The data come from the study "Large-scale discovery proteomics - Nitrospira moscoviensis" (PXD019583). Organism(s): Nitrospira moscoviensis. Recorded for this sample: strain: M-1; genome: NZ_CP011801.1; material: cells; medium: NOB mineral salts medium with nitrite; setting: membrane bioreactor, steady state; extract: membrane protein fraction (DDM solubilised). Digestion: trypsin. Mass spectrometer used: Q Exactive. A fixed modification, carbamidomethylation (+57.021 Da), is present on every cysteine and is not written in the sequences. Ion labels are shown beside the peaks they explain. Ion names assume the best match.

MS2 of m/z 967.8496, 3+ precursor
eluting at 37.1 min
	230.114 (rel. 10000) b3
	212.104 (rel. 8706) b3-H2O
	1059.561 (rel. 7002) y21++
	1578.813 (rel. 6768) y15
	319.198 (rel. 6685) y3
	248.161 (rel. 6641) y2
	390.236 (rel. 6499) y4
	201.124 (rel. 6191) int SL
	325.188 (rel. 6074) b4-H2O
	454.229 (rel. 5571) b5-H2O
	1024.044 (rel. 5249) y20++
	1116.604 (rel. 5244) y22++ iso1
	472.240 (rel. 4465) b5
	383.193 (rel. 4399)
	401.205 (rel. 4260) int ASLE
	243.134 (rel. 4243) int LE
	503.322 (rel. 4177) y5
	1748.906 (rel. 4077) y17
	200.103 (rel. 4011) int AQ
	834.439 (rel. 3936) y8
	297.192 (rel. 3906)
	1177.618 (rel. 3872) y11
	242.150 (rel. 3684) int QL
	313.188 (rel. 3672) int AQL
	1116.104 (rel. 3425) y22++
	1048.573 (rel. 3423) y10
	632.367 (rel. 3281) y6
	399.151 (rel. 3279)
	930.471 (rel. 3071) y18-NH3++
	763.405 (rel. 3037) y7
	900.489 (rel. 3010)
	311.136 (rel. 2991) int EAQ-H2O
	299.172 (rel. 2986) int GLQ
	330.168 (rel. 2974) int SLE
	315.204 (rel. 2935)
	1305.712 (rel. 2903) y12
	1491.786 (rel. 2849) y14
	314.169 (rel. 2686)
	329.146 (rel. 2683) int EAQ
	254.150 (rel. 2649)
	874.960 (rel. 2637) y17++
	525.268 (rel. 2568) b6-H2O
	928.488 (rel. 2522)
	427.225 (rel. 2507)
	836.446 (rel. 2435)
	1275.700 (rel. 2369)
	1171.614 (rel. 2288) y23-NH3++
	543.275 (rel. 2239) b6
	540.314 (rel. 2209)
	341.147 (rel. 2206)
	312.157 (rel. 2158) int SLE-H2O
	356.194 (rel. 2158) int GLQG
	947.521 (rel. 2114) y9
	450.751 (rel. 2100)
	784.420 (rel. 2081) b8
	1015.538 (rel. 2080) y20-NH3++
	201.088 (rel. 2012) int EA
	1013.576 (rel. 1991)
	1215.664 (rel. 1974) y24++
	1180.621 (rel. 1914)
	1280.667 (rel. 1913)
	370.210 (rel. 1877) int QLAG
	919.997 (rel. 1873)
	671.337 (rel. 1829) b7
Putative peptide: AASLEAQLAGLQGISGEKETLAMELAATK - confident
PTMs: none | Explained intensity: 80% | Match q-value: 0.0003 | Species: Nitrospira moscoviensis | Neutral mass: 2900.527 Da | Residues whose order the peaks leave open: A1-S3, L4-E5, G10-Q12, G13-I14, G16-E17, T28-K29